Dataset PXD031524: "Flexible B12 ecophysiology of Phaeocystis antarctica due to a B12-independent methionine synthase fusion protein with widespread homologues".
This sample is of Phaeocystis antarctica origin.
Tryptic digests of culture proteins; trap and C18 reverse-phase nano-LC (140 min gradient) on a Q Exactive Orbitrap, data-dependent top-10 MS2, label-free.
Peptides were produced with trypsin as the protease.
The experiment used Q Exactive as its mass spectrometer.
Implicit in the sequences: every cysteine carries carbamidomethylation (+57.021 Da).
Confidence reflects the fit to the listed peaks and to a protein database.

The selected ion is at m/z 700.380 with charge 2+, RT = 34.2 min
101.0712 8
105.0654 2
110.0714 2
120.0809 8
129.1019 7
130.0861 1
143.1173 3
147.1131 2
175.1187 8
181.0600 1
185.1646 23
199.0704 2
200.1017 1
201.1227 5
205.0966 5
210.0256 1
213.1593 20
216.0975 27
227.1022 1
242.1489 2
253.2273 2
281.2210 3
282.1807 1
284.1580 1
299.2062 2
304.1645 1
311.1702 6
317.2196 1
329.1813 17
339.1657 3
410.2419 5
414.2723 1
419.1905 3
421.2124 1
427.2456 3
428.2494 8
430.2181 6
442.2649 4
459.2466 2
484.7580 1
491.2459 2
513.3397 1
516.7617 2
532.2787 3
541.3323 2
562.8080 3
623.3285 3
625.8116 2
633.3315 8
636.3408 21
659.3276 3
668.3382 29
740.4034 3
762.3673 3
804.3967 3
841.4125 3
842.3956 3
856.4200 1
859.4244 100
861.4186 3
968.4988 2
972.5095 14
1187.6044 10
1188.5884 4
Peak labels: 175.1187: y1, 532.2787: y5, 633.3315: y6, 762.3673: y7, 859.4244: y8, 430.2181: y8++, 972.5095: y9, 1187.6044: y11, 213.1593: b2, 428.2494: b4, 541.3323: b5, 841.4125: y8-H2O, 842.3956: y8-NH3, 421.2124: y8-H2O++, 282.1807: b3-H2O, 410.2419: b4-H2O, 185.1646: a2, 513.3397: a5, 200.1017: internal QA, 201.1227: internal LS, 216.0975: internal SQ, 227.1022: internal PE, 242.1489: internal QL, 311.1702: internal LSQ-H2O, 329.1813: internal LSQ, 442.2649: internal LSQL, 101.0712: immonium Q
Candidate peptides: {"VLSQLPETSQAAR": "high"}
Elemental formula: C59H102N18O21 | Intensity explained: 68% | Backbone bonds with an ion: 7 of 12 | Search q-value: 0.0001 | Source protein: non-specific serine/threonine protein kinase (PANT1444_LOCUS1367, A0A7S0H6L7) | Position in protein: 78-90 | Species: Phaeocystis antarctica